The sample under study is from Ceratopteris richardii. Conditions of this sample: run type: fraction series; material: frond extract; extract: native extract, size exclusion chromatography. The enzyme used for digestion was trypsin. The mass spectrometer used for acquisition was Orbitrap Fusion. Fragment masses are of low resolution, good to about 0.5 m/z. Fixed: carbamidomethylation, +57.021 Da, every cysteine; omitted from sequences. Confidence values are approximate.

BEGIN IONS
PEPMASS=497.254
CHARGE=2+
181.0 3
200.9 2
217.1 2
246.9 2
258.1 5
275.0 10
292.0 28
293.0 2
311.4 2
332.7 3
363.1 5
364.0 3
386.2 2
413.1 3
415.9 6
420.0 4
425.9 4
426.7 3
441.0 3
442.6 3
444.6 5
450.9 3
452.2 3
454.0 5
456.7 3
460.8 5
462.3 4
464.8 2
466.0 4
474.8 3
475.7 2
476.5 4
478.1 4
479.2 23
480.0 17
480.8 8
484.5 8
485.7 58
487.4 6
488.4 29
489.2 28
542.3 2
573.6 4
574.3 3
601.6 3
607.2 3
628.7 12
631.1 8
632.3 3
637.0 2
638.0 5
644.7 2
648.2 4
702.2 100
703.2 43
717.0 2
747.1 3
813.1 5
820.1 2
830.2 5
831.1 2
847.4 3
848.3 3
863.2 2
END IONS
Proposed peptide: YQAENLQK (prob. 0.90)
Source protein: NADP-dependent oxidoreductase domain-containing protein (KP509_10G068000, A0A8T2U5X2)
Measured neutral mass: 992.493 Da
Peak annotations: 258.1 (y2-NH3), 275.0 (y2 or b2-NH3), 292.0 (b2), 363.1 (b3), 488.4 (precursor-H2O++), 631.1 (y5), 632.3 (y5 isotope), 702.2 (y6), 703.2 (y6 isotope), 847.4 (b7)